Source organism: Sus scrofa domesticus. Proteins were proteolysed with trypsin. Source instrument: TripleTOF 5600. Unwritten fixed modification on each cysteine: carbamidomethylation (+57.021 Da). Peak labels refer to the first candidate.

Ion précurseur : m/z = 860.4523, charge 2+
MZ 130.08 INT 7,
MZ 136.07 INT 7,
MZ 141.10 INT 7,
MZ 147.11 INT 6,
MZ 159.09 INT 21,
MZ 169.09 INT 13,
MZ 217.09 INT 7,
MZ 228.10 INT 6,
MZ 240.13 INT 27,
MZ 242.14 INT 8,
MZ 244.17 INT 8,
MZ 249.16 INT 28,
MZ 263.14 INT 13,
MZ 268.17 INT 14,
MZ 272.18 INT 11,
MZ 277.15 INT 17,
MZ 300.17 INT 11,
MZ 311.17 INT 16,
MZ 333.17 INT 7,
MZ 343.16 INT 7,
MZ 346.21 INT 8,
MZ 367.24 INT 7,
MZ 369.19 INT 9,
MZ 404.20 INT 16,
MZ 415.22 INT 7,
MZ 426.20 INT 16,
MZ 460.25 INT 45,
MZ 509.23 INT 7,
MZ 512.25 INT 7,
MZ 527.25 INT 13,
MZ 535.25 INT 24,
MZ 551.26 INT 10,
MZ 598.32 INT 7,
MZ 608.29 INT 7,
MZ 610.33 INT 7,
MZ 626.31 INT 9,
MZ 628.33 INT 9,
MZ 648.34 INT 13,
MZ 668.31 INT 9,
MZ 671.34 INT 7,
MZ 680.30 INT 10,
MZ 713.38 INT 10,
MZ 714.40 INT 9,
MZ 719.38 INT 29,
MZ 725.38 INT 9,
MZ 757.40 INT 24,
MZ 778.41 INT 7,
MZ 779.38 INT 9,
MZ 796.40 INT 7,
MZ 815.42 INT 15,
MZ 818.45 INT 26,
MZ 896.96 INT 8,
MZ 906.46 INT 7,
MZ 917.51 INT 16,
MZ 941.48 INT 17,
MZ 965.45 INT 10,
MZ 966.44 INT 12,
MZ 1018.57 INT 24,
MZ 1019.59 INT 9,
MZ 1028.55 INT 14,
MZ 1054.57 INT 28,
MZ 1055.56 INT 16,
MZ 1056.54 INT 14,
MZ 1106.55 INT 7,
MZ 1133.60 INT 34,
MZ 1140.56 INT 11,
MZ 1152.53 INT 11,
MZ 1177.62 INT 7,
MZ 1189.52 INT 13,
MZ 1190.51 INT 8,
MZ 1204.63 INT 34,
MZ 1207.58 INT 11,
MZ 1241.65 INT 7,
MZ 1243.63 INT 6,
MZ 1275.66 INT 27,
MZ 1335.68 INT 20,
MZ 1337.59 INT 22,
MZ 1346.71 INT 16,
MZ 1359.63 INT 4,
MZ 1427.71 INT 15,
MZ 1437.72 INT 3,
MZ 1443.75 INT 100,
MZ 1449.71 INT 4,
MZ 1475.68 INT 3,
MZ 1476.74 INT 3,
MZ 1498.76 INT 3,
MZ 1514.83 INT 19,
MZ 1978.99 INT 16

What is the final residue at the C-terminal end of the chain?
K = lysine.

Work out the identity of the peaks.
y1 at 147.11, y3 at 333.17, y5 at 535.25, y6 at 648.34, y7 at 719.38, y8 at 818.45, y9 at 917.51, y10 at 1018.57, y11 at 1133.60, y12 at 1204.63, y13 at 1275.66, y14 at 1346.71, y15 at 1443.75, b2 at 277.15, y15-18^2 at 713.38, b11-18 at 1054.57, b15-18 at 1498.76, a2 at 249.16, a3 at 346.21, internal-PAA at 240.13, internal-PAAA at 311.17, internal-DTVV at 415.22, internal-PAAAD at 426.20, internal-PAAADT at 527.25, Imm-Y at 136.07

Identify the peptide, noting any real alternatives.
LYPAAADTVVAIMAEGK [near certain]

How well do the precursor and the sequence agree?
Taking 860.4529 as the calculated m/z, the error equals -0.7 ppm.

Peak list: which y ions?
y1, y3, y5, y6, y7, y8, y9, y10, y11, y12, y13, y14 and y15.

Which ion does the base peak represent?
That peak, m/z 1443.75, is y15: the last 15 residues (PAAADTVVAIMAEGK), charge 1+.